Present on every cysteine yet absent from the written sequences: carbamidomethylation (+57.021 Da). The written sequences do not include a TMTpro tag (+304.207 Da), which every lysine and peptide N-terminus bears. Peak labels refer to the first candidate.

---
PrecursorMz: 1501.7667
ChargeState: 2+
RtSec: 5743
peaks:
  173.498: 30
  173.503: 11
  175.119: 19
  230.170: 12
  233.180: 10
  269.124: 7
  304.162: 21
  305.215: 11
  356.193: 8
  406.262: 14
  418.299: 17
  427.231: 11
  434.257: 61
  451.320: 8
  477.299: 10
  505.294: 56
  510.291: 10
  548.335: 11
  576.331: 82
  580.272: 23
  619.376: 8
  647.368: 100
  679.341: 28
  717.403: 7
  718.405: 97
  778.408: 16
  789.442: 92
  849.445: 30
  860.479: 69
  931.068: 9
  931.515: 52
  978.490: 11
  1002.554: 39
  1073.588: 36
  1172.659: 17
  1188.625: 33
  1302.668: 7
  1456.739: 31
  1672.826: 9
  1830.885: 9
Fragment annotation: 175.119: y1; 304.162: y2; 580.272: y4; 679.341: y5; 778.408: y6; 849.445: y7; 978.490: y8; 1188.625: y10; 1302.668: y11; 1456.739: y13; 1672.826: y15; 1830.885: y17; 434.257: b1; 505.294: b2; 576.331: b3; 647.368: b4; 718.405: b5; 789.442: b6; 860.479: b7; 931.515: b8; 1002.554: b9; 1073.588: b10; 1172.659: b11; 406.262: a1; 477.299: a2; 548.335: a3; 619.376: a4; 269.124: int PGN; 510.291: int PLEAV; 305.215: cleaved tag
Peptide call: EAAAAAAAAAVASSEPGNPLEAVVFEER
How sure: firm
Calculated mass: 3001.5317 Da
Backbone bonds with an ion: 22 of 27
Protein match: Tyrosine 3-monooxygenase (Th, P04177)
Measured neutral mass: 3001.519 Da
Order not shown by the fragments: A12-S13, S14-E15, P16-G17, P19-L20, F25-E26

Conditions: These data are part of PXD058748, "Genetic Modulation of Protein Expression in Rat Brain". Species sampled: Rattus norvegicus. Proteolysis was carried out with trypsin. Tandem mass spectra were obtained on Orbitrap Fusion by means of HCD fragmentation.